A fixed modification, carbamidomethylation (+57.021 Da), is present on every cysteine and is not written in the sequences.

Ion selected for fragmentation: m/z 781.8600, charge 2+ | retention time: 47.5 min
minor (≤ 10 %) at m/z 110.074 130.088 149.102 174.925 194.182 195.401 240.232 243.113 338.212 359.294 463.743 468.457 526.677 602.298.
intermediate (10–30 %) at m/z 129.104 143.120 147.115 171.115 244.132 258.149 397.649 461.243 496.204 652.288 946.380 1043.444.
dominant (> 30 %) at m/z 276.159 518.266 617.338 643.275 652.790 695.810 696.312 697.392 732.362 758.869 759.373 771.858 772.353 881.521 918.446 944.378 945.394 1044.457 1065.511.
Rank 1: ISCHFWDVGGQEK
Estimated confidence: 0.99
Modifications: only the fixed ones
Formula: C69H99N19O21S
Theoretical neutral mass: 1561.6984 Da
From protein: ADP-ribosylation factor-like protein 4C (ARL4C, P56559)
Protein positions: 62-74
Organism: Homo sapiens
Order not fixed by the main ion series: I1-H4, G10-Q11
Peaks accounted for: 147.115 -> y(1) | 276.159 -> y(2) | 461.243 -> y(4) | 518.266 -> y(5) | 617.338 -> y(6) | 732.362 -> y(7) | 918.446 -> y(8) | 1065.511 -> y(9) | 129.104 -> y(1)-18 | 130.088 -> y(1)-17 | 258.149 -> y(2)-18 | 243.113 -> GGQ internal | 110.074 -> H immonium

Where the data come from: Taxon: Homo sapiens. Fragmentation = HCD.